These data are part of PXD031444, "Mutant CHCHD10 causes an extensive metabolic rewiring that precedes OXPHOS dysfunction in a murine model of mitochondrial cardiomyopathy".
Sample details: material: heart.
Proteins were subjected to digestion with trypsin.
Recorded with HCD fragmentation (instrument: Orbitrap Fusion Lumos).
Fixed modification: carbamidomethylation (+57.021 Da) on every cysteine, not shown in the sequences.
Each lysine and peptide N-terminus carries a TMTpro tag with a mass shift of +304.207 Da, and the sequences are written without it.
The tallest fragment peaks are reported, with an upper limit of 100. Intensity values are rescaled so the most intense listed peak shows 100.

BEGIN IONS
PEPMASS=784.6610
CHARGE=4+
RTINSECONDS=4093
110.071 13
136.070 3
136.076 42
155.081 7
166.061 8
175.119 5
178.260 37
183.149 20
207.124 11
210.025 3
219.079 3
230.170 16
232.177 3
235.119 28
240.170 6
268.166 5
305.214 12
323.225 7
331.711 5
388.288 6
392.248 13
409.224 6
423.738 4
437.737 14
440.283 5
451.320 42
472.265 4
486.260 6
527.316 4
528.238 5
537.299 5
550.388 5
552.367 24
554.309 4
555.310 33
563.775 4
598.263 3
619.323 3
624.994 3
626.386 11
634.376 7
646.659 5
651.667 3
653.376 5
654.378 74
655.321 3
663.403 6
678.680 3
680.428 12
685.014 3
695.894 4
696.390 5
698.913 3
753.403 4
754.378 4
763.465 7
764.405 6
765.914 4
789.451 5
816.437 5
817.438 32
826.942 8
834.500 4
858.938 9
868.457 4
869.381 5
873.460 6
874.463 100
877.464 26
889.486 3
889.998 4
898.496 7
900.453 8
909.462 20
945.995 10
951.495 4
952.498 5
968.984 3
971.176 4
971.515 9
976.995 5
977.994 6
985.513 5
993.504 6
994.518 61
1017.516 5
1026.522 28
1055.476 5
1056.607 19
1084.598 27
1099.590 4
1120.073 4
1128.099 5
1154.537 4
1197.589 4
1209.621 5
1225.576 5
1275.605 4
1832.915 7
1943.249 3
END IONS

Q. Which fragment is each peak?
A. y1 451.32, y2 552.37, y3 680.43, y5 898.50, y11²⁺ 858.94, y12²⁺ 909.46, y13²⁺ 977.99, y14²⁺ 1026.52, b1 392.25, b2 555.31, b3 654.38, b4 817.44, b5 874.46, b6 971.52, b7 1084.60, b14²⁺ 977.00, b14³⁺ 651.67, y3-NH3 663.40, y3-H2O²⁺ 331.71, y4-CH4SO 763.47, y5-CH4SO 834.50, y11-CH4SO²⁺ 826.94, y12-CH4SO²⁺ 877.46, y12-H2O²⁺ 900.45, y13-CH4SO²⁺ 946.00, y13-H2O²⁺ 968.98, y14-CH4SO²⁺ 994.52, y14-H2O²⁺ 1017.52, b2-H2O 537.30, a2 527.32, a3 626.39, a4 789.45, a7 1056.61, internal GP 155.08, internal PH-CO 207.12, internal AM[Oxidation] 219.08, internal PH 235.12, internal GPI 268.17, internal PHTFD 598.26, H immonium 110.07, Y immonium 136.08, tag ion 305.21

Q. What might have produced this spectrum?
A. SYVYGPIPHTFDRDWVAM[Oxidation]QTK [99%]

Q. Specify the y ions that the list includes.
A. y1, y2, y3, y5, y11, y12, y13 and y14.

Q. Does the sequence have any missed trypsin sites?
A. Missed sites: 1, after R13.

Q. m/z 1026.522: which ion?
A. Ion y14²⁺ is the peak at m/z 1026.522: the last 14 residues (PHTFDRDWVAMQTK), charge 2+.